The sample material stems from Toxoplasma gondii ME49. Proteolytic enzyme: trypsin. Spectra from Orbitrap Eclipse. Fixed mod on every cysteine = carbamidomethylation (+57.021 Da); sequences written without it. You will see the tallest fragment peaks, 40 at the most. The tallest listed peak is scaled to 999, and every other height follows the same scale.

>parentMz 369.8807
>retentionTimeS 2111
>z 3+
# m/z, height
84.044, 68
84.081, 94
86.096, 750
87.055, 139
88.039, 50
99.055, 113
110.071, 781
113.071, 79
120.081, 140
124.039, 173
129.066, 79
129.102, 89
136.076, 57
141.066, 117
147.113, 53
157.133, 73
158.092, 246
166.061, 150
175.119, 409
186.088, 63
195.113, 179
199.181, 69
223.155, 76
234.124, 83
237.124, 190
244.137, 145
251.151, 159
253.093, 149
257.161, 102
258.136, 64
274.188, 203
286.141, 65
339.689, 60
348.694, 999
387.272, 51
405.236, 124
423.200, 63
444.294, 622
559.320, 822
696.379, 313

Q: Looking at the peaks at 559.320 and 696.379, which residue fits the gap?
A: Gap of 137.059 observed, consistent with residue mass 137.059 for histidine (H).

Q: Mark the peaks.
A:
ion	m/z
imm L/I	86.096
a1	87.055
imm D	88.039
imm H	110.071
a2	158.092
y1	175.119
b2	186.088
int. IH-CO	223.155
int. IH	251.151
int. HD	253.093
y2-NH3	257.161
y2	274.188
int. DGL	286.141
y6-H2O^2+	339.689
y6^2+	348.694
y3	387.272
y7^2+	405.236
int. IHDG	423.200
y4	444.294
y5	559.320
y6	696.379

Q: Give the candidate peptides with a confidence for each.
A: NALIHDGLVR - 99%

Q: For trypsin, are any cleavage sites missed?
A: Zero missed sites.

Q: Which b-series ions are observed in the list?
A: b2.